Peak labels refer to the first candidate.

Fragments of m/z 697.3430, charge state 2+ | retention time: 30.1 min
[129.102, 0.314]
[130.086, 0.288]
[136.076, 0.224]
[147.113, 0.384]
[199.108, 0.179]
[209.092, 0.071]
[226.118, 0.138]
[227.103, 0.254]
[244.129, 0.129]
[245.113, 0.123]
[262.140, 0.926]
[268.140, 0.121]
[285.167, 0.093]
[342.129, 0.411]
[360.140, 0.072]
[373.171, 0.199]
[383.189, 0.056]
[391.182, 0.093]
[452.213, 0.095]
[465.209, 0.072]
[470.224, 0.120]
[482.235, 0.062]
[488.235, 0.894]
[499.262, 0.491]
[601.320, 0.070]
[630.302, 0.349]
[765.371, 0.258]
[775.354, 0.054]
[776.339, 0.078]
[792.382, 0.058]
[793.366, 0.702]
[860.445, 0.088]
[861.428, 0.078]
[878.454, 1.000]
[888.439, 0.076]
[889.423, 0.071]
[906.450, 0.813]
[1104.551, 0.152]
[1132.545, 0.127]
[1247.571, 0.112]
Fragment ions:
147.113  y1
262.140  y2
391.182  y3
488.235  y4
601.320  y5
285.167  b2
499.262  b4
630.302  b5
793.366  b6
906.450  b7
1132.545  b9
1247.571  b10
129.102  y1-H2O
130.086  y1-NH3
244.129  y2-H2O
245.113  y2-NH3
373.171  y3-H2O
470.224  y4-H2O
268.140  b2-NH3
482.235  b4-NH3
775.354  b6-H2O
776.339  b6-NH3
888.439  b7-H2O
889.423  b7-NH3
765.371  a6
878.454  a7
1104.551  a9
199.108  int. PE-CO
209.092  int. PE-H2O
227.103  int. PE
342.129  int. PED
136.076  immonium Y
Possible peptides: {"QRVDMYLPEDK": "very strong"}
Mass error: +0.5 ppm
Share of listed intensity explained: 93%
Bonds covered: 8 of 10
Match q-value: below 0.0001
Protein match: Sucrase-isomaltase, intestinal (Sis, F8VQM5)
Location: 766-776
Species: Mus musculus
Order not shown by the fragments: Q1-R2, V3-D4

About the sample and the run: The sample material stems from Mus musculus. Recorded for this sample: fraction: SAX fraction pH 3. Proteolysis: trypsin. MS/MS fragmentation: HCD.